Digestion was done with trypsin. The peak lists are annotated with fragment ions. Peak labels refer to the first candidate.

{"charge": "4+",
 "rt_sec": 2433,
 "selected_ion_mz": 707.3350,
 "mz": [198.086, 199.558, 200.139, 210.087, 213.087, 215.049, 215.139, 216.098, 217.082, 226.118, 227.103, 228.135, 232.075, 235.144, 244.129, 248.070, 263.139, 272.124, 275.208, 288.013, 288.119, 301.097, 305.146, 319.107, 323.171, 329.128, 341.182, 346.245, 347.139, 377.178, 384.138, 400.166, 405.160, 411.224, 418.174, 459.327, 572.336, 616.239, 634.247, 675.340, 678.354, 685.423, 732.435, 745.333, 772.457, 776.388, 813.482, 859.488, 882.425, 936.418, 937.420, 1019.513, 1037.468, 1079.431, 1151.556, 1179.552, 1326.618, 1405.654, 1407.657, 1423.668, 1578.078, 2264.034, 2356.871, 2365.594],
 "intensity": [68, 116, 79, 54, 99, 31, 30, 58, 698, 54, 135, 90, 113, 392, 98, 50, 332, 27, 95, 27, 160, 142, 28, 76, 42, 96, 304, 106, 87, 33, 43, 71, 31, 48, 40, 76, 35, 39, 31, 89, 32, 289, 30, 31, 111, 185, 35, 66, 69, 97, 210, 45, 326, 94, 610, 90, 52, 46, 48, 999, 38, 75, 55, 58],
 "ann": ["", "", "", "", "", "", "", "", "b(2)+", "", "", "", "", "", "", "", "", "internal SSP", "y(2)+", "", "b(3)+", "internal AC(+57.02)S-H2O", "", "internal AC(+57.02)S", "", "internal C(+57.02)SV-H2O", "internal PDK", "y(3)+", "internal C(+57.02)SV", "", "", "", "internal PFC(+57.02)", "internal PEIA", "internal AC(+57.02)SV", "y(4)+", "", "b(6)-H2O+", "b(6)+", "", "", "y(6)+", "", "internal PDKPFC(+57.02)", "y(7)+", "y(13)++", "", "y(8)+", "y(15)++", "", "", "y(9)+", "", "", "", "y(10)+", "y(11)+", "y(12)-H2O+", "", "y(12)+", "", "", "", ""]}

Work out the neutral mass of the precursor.
2825.311 Da = 4 × (m/z − 1.00728).

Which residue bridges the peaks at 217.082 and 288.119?
The residue matching the gap of 71.037 is alanine (A), residue mass 71.037.

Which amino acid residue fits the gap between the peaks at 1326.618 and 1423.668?
That is a gap of 97.050, so it matches proline (P) (residue mass 97.053).

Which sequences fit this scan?
1. SEAC(+57.02)SVLNTTPDKPFC(+57.02)C(+57.02)SSPEIAKK (0.99)

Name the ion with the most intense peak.
The ion observed at m/z 1423.668 is y(12)+. It represents the last 12 residues (PFCCSSPEIAKK), charge 1+.

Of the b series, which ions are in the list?
b2, b3 and b6.

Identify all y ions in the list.
y2, y3, y4, y6, y7, y8, y9, y10, y11, y12, y13 and y15.